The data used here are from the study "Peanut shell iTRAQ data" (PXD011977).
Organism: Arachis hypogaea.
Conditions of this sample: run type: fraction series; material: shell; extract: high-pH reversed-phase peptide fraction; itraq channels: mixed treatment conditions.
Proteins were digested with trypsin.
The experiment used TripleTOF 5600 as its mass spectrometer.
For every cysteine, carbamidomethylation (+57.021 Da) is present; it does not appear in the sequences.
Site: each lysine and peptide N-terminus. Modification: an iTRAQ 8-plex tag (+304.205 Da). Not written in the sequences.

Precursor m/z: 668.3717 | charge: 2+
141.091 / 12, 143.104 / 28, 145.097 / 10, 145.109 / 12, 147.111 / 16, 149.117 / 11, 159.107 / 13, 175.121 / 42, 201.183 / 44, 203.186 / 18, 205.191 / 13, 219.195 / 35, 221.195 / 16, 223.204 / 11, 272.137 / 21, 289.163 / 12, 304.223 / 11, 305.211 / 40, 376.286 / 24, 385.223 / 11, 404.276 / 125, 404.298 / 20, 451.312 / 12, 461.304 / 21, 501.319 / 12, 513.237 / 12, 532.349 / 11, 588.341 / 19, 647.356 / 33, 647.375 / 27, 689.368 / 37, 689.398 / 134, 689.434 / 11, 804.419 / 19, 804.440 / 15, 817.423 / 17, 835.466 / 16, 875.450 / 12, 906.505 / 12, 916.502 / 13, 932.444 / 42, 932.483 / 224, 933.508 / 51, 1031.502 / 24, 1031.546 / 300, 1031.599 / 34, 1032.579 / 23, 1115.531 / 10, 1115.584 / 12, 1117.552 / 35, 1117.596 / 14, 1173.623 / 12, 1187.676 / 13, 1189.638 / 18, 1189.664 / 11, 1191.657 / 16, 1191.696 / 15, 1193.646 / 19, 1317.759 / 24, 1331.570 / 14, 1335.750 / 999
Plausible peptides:
  VGADTSVINR	almost certain, 99%
Modified residues: only the fixed ones; Chemical formula: C49[13C]7H98N17[15N]O19; Theoretical neutral mass: 1334.7461 Da; Precursor error: -12.9 ppm; Intensity explained: 62%; Bond coverage: 8 of 9; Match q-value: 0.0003; Measured neutral mass: 1334.729 Da
Fragment ions: [(1335.750, "p"), (932.483, "y9"), (689.398, "y6"), (404.276, "b1"), (175.121, "y1"), (305.211, "tag ion"), (647.375, "b4"), (376.286, "a1"), (272.137, "y2-NH3"), (461.304, "b2"), (588.341, "y5"), (804.419, "y7"), (817.423, "b6-H2O"), (916.502, "b7-H2O"), (501.319, "y4"), (875.450, "y8"), (289.163, "y2"), (532.349, "b3"), (385.223, "y3-NH3")]